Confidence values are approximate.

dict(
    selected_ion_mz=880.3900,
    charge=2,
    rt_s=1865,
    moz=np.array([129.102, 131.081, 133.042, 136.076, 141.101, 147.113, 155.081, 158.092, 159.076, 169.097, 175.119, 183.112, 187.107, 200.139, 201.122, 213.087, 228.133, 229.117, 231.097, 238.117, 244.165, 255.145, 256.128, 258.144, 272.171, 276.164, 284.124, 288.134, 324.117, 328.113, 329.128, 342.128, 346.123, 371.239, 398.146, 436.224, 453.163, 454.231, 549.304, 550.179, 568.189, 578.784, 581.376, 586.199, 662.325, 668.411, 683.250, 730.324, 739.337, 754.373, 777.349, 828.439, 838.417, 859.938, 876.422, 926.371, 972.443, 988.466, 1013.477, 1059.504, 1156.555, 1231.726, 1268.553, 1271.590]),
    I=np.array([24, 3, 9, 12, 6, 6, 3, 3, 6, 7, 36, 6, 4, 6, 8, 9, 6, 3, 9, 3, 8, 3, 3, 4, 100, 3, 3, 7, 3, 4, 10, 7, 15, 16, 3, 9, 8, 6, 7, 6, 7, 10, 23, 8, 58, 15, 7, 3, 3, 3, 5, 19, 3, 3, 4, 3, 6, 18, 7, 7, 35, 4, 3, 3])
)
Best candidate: Q[Deamidated]ETEDPAC[Carbamidomethyl]C[Carbamidomethyl]SPIVPR (weak, 50%); else QETEDPAC[Carbamidomethyl]C[Carbamidomethyl]SPIVPR at M+1 (weak, 40%); else something unlisted (very weak, 10%)
Peak labels (top candidate): immonium C(cam) (133.042), int(PA-CO) (141.101), y1-NH3 (158.092), int(PA) (169.097), y1 (175.119), int(DP) (213.087), a2 (231.097), y2-NH3 (255.145), y2 (272.171), int(DPA) (284.124), int(TED-H2O) (328.113), int(PAC[Carbamidomethyl]) (329.128), b3-H2O (342.128), int(TED) (346.123), y3 (371.239), y10++ (578.784), y5 (581.376), b5-H2O (586.199), y6 (668.411), b6-H2O (683.250), y7 (828.439), y8 (988.466), y9 (1059.504), y10 (1156.555), y11 (1271.590)

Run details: Organism(s): Homo sapiens. The sample: material: lung tissue; clinical group: lung squamous cell carcinoma tumor; method: label-free LC-MS/MS, Q Exactive, basic reversed-phase fractionation; fraction: bRPLC fraction 12. MS2 fragmentation method: HCD.